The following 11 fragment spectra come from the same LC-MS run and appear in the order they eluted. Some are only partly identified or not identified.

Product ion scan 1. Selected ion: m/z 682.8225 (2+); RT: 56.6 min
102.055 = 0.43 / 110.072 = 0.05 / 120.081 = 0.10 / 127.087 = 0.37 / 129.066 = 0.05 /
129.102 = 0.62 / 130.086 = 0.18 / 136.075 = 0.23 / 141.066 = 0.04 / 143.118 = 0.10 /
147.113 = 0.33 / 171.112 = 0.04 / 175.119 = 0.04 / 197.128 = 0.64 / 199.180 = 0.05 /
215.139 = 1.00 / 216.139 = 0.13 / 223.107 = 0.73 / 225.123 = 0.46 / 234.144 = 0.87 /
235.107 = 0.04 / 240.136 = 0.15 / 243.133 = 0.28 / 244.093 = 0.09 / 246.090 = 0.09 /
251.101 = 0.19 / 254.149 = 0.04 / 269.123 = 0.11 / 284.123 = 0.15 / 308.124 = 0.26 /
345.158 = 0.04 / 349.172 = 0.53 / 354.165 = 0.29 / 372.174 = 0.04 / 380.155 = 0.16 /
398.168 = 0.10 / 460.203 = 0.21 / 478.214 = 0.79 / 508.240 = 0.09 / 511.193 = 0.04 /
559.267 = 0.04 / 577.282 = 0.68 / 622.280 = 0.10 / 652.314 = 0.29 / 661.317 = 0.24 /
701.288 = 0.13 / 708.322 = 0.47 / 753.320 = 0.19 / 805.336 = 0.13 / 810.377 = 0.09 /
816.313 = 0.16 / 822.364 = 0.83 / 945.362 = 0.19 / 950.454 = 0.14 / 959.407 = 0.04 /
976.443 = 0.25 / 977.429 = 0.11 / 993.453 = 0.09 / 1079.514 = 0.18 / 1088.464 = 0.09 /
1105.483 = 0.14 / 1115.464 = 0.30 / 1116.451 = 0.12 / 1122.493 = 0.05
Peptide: ELEK(carb)NMVEDSK (prob. 99%)
Mods: carbamylation on K4
Precursor mass error: +1.1 ppm
Order not fixed by the main ion series: E1-L2
Fragment ions: a1 = 102.055; y1-H2O = 129.102; y1-NH3 = 130.086; y1 = 147.113; a2 = 215.139; b2-H2O = 225.123; y2 = 234.144; b2 = 243.133; internal NM = 246.090; internal NMV = 345.158; y3 = 349.172; b3-H2O = 354.165; b3 = 372.174; y4-H2O = 460.203; y4 = 478.214; y5-H2O = 559.267; y5 = 577.282; y6 = 708.322; y7-NH3 = 805.336; y7 = 822.364; y8-NH3 = 976.443; y9-NH3 = 1105.483

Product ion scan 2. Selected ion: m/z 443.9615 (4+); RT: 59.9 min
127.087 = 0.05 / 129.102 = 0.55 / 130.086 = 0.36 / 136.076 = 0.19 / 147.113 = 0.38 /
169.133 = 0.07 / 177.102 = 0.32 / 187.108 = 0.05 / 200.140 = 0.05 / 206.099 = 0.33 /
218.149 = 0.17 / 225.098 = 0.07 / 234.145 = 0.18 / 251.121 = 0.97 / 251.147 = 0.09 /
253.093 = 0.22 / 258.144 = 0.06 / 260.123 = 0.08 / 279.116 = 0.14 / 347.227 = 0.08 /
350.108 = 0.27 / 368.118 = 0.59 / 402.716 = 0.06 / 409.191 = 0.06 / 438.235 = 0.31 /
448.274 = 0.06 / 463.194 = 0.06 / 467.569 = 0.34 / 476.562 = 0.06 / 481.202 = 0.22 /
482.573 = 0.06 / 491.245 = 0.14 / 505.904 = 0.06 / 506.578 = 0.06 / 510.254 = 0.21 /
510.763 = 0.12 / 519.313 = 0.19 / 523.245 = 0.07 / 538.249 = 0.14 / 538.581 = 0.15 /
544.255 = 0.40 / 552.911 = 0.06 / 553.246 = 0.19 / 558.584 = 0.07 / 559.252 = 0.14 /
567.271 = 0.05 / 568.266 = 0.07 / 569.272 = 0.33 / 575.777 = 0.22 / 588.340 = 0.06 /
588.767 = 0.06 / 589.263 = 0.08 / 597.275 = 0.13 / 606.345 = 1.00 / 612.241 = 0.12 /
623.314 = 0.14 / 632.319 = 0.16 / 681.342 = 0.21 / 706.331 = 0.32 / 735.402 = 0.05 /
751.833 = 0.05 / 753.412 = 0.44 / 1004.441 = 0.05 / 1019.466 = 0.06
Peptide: (carb)-VDDHLMGKQHMGYAK (prob. 99%)
Mods: carbamylation on the N-terminus
Precursor mass error: +2.0 ppm
Order not fixed by the main ion series: G7-Q9, G12-Y13
Fragment ions: y1-H2O = 129.102; y1-NH3 = 130.086; Imm-Y = 136.076; y1 = 147.113; y2-H2O = 200.140; y2 = 218.149; internal DDH = 368.118; y7-NH3(2+) = 409.191; y4 = 438.235; y12(3+) = 467.569; internal DDHL = 481.202; y13(3+) = 505.904; y9(2+) = 510.254; y14(3+) = 544.255; y10-NH3(2+) = 567.271; y5 = 569.272; y10(2+) = 575.777; y11(2+) = 632.319; y6 = 706.331

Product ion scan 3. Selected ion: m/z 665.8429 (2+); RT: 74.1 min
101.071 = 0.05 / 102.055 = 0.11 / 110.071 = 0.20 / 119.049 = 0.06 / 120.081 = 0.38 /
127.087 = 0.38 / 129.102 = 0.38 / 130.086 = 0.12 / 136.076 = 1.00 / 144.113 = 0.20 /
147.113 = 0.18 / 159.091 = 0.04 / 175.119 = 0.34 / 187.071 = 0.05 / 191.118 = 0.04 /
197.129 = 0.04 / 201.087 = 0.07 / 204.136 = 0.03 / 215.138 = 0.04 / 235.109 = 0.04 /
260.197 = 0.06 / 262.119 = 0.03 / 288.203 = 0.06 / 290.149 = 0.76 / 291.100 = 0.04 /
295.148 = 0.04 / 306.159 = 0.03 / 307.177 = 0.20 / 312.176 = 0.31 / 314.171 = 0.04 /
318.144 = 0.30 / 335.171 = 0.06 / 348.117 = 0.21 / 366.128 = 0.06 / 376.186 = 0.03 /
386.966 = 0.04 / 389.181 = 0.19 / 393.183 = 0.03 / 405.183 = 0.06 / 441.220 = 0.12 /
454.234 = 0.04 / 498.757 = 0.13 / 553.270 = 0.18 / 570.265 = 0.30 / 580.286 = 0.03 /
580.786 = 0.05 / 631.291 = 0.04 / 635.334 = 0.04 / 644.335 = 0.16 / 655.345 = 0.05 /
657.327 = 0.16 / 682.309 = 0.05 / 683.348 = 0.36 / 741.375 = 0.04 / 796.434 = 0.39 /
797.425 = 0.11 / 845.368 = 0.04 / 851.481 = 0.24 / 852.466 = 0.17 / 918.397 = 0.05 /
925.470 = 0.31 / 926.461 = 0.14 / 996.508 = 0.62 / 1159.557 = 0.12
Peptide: (carb)-KYAELLEEHR (prob. 99%)
Mods: carbamylation on the N-terminus
Precursor mass error: +2.7 ppm
Order not fixed by the main ion series: none
Fragment ions: Imm-E = 102.055; Imm-H = 110.071; Imm-Y = 136.076; a1 = 144.113; y1 = 175.119; internal AE = 201.087; internal YA = 235.109; y2-NH3 = 295.148; a2 = 307.177; y2 = 312.176; internal AEL = 314.171; b2-NH3 = 318.144; b2 = 335.171; b3-NH3 = 389.181; y3 = 441.220; y7-H2O(2+) = 454.234; y8(2+) = 498.757; y4 = 570.265; y9(2+) = 580.286; prec-NH3(2+) = 657.327; y5 = 683.348; y6 = 796.434; y7 = 925.470; y8 = 996.508; y9 = 1159.557

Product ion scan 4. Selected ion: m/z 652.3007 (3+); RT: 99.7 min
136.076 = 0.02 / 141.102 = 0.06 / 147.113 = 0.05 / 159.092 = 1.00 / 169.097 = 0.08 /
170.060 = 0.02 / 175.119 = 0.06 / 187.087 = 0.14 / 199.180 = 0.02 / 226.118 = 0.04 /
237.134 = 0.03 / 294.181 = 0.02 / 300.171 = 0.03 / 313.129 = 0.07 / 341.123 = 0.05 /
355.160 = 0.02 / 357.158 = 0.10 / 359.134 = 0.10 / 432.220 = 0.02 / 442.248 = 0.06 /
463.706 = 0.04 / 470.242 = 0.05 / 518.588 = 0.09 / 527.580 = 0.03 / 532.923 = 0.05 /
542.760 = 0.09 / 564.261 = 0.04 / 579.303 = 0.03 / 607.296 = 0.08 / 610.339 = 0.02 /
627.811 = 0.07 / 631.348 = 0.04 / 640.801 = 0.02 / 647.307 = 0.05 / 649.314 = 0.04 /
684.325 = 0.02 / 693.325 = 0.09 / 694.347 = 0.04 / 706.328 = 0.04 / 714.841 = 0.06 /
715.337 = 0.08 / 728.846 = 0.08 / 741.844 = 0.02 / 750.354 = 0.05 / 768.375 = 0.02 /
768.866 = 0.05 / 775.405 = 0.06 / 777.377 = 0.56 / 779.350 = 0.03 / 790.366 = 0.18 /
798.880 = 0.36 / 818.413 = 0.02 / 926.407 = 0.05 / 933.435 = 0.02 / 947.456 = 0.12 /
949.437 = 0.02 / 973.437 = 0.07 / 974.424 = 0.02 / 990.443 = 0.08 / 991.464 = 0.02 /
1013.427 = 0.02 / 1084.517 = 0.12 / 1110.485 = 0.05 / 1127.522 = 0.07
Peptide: (carb)-DGWPAMGIHGDKSQQER (prob. 95%)
Mods: carbamylation on the N-terminus
Precursor mass error: +2.6 ppm
Order not fixed by the main ion series: D1-W3, G7-I8, G10-D11, S13-Q14, Q15-E16
Fragment ions: internal PA-CO = 141.102; Imm-W = 159.092; internal PA = 169.097; y1 = 175.119; internal PAMG = 357.158; y3 = 432.220; internal PAMGI = 470.242; y14(3+) = 518.588; y9(2+) = 542.760; y11(2+) = 627.811; y5 = 647.307; y12-H2O(2+) = 684.325; y12(2+) = 693.325; y13(2+) = 728.846; y14-H2O(2+) = 768.375; y14-NH3(2+) = 768.866; y6 = 775.405; y14(2+) = 777.377; y8 = 947.456; y9 = 1084.517

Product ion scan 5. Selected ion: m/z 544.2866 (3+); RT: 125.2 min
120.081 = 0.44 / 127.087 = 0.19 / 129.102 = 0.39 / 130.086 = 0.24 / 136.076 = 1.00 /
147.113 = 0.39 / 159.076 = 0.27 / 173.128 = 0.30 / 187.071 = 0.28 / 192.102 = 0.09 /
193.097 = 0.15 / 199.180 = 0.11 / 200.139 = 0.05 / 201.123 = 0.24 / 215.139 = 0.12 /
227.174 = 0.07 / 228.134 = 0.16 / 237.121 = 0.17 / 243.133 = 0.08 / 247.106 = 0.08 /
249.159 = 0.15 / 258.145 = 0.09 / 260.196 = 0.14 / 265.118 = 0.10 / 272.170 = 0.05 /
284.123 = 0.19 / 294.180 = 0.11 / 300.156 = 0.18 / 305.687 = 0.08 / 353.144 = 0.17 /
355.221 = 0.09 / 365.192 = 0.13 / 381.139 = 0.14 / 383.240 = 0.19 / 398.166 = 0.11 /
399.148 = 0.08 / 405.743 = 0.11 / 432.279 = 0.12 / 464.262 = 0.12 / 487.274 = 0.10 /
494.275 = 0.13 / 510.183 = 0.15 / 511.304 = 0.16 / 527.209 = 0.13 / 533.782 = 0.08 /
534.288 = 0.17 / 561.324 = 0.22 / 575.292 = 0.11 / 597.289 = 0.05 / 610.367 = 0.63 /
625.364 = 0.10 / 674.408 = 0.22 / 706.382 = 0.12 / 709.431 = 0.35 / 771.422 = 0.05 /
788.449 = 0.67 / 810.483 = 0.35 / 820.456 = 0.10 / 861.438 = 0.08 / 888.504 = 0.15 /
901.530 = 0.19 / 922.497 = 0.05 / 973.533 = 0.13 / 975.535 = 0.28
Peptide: (carb)-EDKELYTVVQHVK (prob. 99%)
Mods: carbamylation on the N-terminus
Precursor mass error: +1.1 ppm
Order not fixed by the main ion series: E1-L5, V9-Q10, H11-V12
Fragment ions: y1-H2O = 129.102; y1-NH3 = 130.086; Imm-Y = 136.076; y1 = 147.113; y5(2+) = 305.687; y6(2+) = 355.221; internal VQH = 365.192; y3 = 383.240; b3-H2O = 398.166; b3-NH3 = 399.148; y7(2+) = 405.743; internal VVQH = 464.262; y8(2+) = 487.274; y4-NH3 = 494.275; b4-H2O = 527.209; internal KELY = 534.288; y5 = 610.367; y6 = 709.431; y7 = 810.483

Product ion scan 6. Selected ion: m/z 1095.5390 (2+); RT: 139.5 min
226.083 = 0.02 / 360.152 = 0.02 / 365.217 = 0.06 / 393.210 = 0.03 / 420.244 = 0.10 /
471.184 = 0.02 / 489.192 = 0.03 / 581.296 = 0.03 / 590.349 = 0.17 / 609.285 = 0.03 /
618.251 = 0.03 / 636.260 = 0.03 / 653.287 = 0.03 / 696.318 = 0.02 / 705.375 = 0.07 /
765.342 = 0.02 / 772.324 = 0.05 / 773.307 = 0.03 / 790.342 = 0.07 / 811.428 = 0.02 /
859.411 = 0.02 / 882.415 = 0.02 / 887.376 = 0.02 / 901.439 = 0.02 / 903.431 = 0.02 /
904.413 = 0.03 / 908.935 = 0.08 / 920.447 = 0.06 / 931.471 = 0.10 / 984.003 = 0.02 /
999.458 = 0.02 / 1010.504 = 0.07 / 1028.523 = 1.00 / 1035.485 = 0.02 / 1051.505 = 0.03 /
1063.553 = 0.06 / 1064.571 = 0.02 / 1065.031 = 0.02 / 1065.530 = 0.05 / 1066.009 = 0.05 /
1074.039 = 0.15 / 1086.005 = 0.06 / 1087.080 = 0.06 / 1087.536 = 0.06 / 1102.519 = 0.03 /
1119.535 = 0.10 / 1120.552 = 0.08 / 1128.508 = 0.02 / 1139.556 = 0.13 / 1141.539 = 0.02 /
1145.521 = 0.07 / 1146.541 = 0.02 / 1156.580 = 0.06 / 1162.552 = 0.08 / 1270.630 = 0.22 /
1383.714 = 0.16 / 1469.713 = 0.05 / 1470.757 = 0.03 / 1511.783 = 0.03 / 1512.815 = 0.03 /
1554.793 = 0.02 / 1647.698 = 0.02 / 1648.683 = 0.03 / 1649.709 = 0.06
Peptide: TGSNEFK(carb)LNQPPEDGISSVK (prob. 99%)
Mods: carbamylation on K7
Precursor mass error: +1.6 ppm
Order not fixed by the main ion series: T1-N4, P12-E13, G15-I16, S17-K20
Fragment ions: b4 = 360.152; y4 = 420.244; b5-H2O = 471.184; b5 = 489.192; y6 = 590.349; internal PPEDGI = 609.285; b6-H2O = 618.251; b6 = 636.260; y7 = 705.375; b7-NH3 = 790.342; b8-NH3 = 903.431; b8 = 920.447; y9 = 931.471; y10-H2O = 1010.504; y10 = 1028.523; y11-NH3 = 1139.556; b10-NH3 = 1145.521; y11 = 1156.580; b10 = 1162.552; y12 = 1270.630; y13 = 1383.714; y14 = 1554.793

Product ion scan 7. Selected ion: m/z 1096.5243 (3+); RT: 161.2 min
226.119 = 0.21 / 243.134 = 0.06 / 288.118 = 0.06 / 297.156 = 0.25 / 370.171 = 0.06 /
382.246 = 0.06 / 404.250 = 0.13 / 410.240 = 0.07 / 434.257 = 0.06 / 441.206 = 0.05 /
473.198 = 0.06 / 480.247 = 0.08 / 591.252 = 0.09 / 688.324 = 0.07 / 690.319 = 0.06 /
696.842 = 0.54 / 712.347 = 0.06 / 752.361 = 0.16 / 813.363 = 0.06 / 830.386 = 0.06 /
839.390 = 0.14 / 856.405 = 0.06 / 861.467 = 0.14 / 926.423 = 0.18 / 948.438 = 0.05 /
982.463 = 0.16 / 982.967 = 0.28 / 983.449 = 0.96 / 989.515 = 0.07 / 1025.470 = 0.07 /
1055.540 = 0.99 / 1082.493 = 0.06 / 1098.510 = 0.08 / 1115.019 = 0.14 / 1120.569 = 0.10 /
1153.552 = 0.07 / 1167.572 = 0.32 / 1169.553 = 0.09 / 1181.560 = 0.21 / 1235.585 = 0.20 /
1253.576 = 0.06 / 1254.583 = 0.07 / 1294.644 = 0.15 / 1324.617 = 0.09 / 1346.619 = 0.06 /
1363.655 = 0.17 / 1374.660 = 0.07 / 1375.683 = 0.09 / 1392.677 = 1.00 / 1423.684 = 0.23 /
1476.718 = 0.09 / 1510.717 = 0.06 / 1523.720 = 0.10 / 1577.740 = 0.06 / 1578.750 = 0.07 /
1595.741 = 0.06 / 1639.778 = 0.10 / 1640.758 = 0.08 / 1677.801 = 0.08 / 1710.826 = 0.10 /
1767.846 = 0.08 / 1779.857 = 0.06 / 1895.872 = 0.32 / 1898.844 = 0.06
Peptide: VMSNLVEHN(deam)GVLESEAGQPQALGSSGTC(cam)SSLK (prob. 80%); or VMSN(deam)LVEHNGVLESEAGQPQALGSSGTC(cam)SSLK (prob. 15%)
Fragment ions for the first candidate: internal QP = 226.119; internal LE = 243.134; internal SEA = 288.118; internal PQA = 297.156; internal PQAL = 410.240; y4 = 434.257; y14-NH3(2+) = 688.324; y14(2+) = 696.842; b13(2+) = 712.347; y7 = 752.361; y8 = 839.390; y9 = 926.423; b18(2+) = 948.438; y10 = 983.449; b9 = 1025.470; b10 = 1082.493; y12 = 1167.572; b11 = 1181.560; b12 = 1294.644; y14-H2O = 1374.660; y14 = 1392.677; b13 = 1423.684; b14 = 1510.717; b18 = 1895.872

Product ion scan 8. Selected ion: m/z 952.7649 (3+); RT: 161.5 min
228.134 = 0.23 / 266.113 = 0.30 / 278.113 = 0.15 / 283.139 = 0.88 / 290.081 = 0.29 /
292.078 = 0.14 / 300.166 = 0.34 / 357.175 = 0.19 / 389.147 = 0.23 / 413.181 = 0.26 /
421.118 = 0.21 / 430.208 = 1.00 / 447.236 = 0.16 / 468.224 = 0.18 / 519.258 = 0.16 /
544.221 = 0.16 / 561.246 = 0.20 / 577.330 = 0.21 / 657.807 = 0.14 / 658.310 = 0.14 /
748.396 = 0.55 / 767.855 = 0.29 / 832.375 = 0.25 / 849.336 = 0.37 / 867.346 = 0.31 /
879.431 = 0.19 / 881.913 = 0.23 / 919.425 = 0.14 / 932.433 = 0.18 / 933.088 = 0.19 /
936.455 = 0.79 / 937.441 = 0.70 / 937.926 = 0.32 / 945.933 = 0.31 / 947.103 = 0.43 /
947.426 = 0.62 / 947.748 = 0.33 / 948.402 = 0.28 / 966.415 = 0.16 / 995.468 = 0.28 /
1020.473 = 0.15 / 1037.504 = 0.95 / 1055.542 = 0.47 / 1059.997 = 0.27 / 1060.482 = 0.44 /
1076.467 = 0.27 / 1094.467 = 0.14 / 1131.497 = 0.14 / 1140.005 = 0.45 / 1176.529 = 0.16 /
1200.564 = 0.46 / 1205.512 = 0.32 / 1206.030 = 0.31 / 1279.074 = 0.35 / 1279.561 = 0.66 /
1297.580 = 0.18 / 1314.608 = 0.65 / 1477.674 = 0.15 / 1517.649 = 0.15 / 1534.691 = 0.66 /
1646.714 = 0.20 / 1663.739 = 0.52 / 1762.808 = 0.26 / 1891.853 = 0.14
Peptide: (carb)-QKFMC(cam)EVQVEGYNYTGMGNSTNKK (prob. 95%)
Mods: carbamylation on the N-terminus and carbamidomethylation on C5
Precursor mass error: +1.8 ppm
Order not fixed by the main ion series: Q1-K2, G18-N19, S20-K24
Fragment ions: internal VQ = 228.134; internal YN = 278.113; b2-NH3 = 283.139; internal C(cam)E = 290.081; internal MC(cam) = 292.078; b2 = 300.166; internal EVQ = 357.175; internal C(cam)EV = 389.147; internal MC(cam)E = 421.118; b3-NH3 = 430.208; b3 = 447.236; y10(2+) = 519.258; b4-NH3 = 561.246; y5 = 577.330; y12(2+) = 657.807; y12(2+) M+1 = 658.310; y7 = 748.396; y14(2+) = 767.855; y15(2+) = 832.375; b6-H2O = 849.336; b6 = 867.346; y8 = 879.431; y16(2+) = 881.913; y9-NH3 = 919.425; y9 = 936.455; y17(2+) = 945.933; b7-H2O = 948.402; b7 = 966.415; y18(2+) = 995.468; y10-NH3 = 1020.473; y10 = 1037.504; y19(2+) = 1059.997; b8-H2O = 1076.467; b8 = 1094.467; y20-NH3(2+) = 1131.497; y20(2+) = 1140.005; b9-NH3 = 1176.529; y11 = 1200.564; y21(2+) = 1205.512; y22(2+) = 1279.074; y12-NH3 = 1297.580; y12 = 1314.608; y13 = 1477.674; y14-NH3 = 1517.649; y14 = 1534.691; y15-NH3 = 1646.714; y15 = 1663.739; y16 = 1762.808

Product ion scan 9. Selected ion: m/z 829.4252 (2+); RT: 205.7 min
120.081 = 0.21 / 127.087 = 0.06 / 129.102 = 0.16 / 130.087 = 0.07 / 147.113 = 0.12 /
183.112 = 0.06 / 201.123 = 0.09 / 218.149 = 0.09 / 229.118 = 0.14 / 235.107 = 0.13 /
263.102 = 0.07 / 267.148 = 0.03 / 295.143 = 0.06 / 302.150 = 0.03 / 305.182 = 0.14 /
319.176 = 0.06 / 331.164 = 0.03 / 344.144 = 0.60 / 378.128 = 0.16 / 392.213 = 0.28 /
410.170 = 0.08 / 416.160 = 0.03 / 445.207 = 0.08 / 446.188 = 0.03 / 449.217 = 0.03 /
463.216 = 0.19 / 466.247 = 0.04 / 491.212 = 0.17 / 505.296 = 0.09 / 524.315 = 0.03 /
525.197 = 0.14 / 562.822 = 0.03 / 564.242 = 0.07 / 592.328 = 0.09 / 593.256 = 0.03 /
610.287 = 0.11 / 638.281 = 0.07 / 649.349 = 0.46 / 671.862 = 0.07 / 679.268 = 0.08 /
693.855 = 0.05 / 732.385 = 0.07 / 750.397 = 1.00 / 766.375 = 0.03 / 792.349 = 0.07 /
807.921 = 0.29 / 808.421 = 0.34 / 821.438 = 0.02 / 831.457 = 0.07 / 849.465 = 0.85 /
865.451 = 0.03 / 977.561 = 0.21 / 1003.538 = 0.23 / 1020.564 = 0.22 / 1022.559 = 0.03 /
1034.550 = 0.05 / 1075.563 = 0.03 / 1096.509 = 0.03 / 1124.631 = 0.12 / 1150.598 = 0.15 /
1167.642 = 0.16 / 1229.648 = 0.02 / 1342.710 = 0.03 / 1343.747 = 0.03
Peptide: LDDFFK(carb)VTGSLSSAK (prob. 99%)
Mods: carbamylation on K6
Precursor mass error: -0.0 ppm
Order not fixed by the main ion series: L1-D2
Fragment ions: Imm-F = 120.081; y1-H2O = 129.102; y1-NH3 = 130.087; y1 = 147.113; a2 = 201.123; y2 = 218.149; b2 = 229.118; internal DF-CO = 235.107; internal DF = 263.102; internal FF-CO = 267.148; internal FF = 295.143; y3 = 305.182; internal FK(carb) = 319.176; b3 = 344.144; internal DDF = 378.128; y4 = 392.213; internal DFF = 410.170; a4 = 463.216; b4 = 491.212; y5 = 505.296; internal DDFF = 525.197; y6 = 592.328; a5 = 610.287; b5 = 638.281; y7 = 649.349; y8-H2O = 732.385; y8 = 750.397; b6-NH3 = 792.349; y9-H2O = 831.457; y9 = 849.465; y10-NH3 = 1003.538; y10 = 1020.564; y11-NH3 = 1150.598; y11 = 1167.642

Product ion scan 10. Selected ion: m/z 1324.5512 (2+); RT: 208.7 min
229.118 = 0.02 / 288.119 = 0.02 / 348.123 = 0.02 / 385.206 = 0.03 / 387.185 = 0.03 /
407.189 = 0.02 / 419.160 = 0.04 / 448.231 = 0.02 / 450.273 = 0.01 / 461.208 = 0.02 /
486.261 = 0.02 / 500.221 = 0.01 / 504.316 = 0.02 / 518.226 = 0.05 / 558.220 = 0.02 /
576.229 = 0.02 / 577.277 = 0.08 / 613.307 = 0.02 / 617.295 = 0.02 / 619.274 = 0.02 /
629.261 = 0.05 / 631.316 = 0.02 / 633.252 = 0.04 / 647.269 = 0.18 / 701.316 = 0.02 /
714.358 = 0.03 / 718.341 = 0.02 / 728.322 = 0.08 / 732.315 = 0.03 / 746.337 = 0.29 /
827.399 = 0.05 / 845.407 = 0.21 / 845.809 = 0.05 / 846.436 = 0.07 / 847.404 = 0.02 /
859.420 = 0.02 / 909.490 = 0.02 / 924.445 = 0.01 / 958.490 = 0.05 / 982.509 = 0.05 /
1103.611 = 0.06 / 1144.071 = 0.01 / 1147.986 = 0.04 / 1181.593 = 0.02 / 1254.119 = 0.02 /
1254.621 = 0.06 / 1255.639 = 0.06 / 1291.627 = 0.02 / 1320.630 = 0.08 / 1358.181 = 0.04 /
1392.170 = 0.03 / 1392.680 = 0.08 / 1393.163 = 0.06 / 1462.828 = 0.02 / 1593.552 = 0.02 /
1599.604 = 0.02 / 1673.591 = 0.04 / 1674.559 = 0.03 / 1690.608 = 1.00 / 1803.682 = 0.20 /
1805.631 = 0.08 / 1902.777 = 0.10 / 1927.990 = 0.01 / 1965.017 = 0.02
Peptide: DIMTDAVVIPC(cam)C(cam)GNSYC(cam)DEC(cam)IR (prob. 90%)
Mods: carbamidomethylation on C11, carbamidomethylation on C12, carbamidomethylation on C17 and carbamidomethylation on C20
Precursor mass error: +1.3 ppm
Order not fixed by the main ion series: D1-I2, M3-T4, C11-D18, C20-R22
Fragment ions: b2 = 229.118; internal TDA = 288.119; internal MTD = 348.123; internal DAVV = 385.206; internal TDAV = 387.185; internal MTDA = 419.160; y3 = 448.231; b4 = 461.208; b5-H2O = 558.220; b5 = 576.229; y4 = 577.277; a6 = 619.274; b6-H2O = 629.261; b6 = 647.269; a7 = 718.341; b7-H2O = 728.322; b7 = 746.337; b8-H2O = 827.399; b8 = 845.407; y13(2+) = 845.809; b9 = 958.490; y12 = 1593.552; y13-NH3 = 1673.591; y13 = 1690.608; y14 = 1803.682; y15 = 1902.777

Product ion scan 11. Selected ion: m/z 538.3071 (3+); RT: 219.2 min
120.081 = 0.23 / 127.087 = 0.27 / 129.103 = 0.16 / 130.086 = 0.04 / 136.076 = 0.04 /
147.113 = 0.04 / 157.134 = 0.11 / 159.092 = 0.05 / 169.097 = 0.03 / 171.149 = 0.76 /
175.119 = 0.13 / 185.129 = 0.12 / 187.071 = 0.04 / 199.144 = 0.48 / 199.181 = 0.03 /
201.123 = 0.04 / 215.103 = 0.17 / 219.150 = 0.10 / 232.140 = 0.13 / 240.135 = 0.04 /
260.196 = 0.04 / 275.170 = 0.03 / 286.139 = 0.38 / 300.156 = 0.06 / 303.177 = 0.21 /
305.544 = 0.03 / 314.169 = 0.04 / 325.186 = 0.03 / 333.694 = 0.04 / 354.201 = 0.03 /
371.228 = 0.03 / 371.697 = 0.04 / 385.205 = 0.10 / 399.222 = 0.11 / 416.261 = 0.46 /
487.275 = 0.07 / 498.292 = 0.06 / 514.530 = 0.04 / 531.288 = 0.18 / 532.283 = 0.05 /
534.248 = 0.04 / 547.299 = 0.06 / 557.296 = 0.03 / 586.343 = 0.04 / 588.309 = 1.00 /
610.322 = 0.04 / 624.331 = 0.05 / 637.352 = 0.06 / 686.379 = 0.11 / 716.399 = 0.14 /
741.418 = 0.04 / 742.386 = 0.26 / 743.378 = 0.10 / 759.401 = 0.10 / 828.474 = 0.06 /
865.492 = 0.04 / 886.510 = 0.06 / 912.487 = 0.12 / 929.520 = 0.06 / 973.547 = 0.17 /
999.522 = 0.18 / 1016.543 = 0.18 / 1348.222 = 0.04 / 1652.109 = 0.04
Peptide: (carb)-VVVDALSGLKGDLAGR (prob. 99%)
Mods: carbamylation on the N-terminus
Precursor mass error: +3.1 ppm
Order not fixed by the main ion series: V1-V2, V3-L6, G8-L9
Fragment ions: y1 = 175.119; y2 = 232.140; internal VDA = 286.139; internal DAL = 300.156; y3 = 303.177; internal VVD = 314.169; internal LSGL = 371.228; internal VVDA = 385.205; internal VDAL = 399.222; y4 = 416.261; y10(2+) = 487.275; y5 = 531.288; y6 = 588.309; y14(2+) = 686.379; y7 = 716.399; y9 = 886.510; y10 = 973.547

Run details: The origin of the sample is Homo sapiens. Proteolysis: trypsin. Fragmented using HCD.